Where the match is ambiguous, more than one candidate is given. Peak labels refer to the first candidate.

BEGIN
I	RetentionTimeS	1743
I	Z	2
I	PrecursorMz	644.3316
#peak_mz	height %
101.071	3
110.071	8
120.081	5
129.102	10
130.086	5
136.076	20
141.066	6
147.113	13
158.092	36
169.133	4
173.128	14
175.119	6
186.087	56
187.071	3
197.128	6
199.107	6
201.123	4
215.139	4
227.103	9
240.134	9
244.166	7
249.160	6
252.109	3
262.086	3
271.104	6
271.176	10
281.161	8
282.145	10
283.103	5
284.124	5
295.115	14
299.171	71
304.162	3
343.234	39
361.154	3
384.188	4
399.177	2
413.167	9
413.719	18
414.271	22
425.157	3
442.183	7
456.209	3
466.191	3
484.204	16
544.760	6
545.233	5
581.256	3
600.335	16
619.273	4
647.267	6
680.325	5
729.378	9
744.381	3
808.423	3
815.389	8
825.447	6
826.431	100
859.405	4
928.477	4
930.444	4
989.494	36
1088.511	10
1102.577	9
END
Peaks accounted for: 147.113 [y1 +K]; 343.234 [y3 +PV]; 414.271 [y4 +A]; 600.335 [y6 +GQ[Deamidated]]; 729.378 [y7 +E]; 826.431 [y8 +P]; 413.719 [y8^2]; 989.494 [y9 +Y]; 1102.577 [y10 +L]; 186.087 [b2 +NA]; 299.171 [b3 +L]; 129.102 [y1-H2O]; 130.086 [y1-NH3]; 808.423 [y8-H2O]; 281.161 [b3-H2O]; 282.145 [b3-NH3]; 158.092 [a2]; 271.176 [a3]; 169.133 [PV-CO internal]; 187.071 [EG internal]; 197.128 [PV internal]; 199.107 [PE-CO internal]; 227.103 [PE internal]; 284.124 [PEG internal]; 413.167 [PEGQ[Deamidated] internal]; 484.204 [PEGQ[Deamidated]A internal]; 581.256 [PEGQ[Deamidated]AP internal]; 136.076 [Y immonium]
Candidate sequences: {"NALYPEGQ[Deamidated]APVK": 0.99}
Mods: deamidation on Q8
Monoisotopic mass: 1286.6507 Da
Share of listed intensity explained: 73%
Bonds covered: 8 of 11
Protein: Transgelin-2 (TAGLN2, P37802)
Position in protein: 67-78
Organism: Homo sapiens
Precursor neutral mass: 1286.649 Da
Stretches of unproven order: N1-A2, G7-Q8, P10-V11

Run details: Material from Homo sapiens was analysed. Conditions of this sample: clinical group: histologically normal; time: adult; material: liver; extract: basic reversed-phase peptide fractionation; method: basic reversed-phase fractionation, LTQ Orbitrap Velos; fraction: 22. The fragmentation method was HCD.